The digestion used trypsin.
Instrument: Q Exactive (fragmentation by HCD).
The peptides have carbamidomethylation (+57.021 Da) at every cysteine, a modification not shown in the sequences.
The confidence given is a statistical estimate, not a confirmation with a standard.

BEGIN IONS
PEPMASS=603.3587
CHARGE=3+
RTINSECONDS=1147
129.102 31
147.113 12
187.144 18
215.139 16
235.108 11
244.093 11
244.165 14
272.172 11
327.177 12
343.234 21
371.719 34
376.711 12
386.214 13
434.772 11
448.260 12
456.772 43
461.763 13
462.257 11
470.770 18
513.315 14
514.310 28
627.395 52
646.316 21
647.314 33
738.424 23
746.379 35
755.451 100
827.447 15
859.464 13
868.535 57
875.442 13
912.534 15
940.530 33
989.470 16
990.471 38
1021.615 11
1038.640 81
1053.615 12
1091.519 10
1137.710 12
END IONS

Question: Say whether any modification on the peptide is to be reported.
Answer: No, there is none to report.

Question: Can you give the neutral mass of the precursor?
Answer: Evaluating 3 × (m/z − 1.00728) gives 1807.054 Da.

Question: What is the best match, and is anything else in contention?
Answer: {"RGKNNTVGLIQLNRPK": 0.99}

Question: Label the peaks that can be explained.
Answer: y1 +K (147.113), y2 +P (244.165), y4 +NR (514.310), y5 +L (627.395), y6 +Q (755.451), y7 +I (868.535), y7++ (434.772), y9 +GL (1038.640), y10 +V (1137.710), b8 (827.447), b9 +L (940.530), b9++ (470.770), b10 +I (1053.615), y1-H2O (129.102), y6-NH3 (738.424), y9-NH3 (1021.615), b6-H2O++ (327.177), b7-H2O++ (376.711), b9-H2O++ (461.763), b9-NH3++ (462.257), a9 (912.534)

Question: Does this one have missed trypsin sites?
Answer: Missed after R1 and K3; count 2.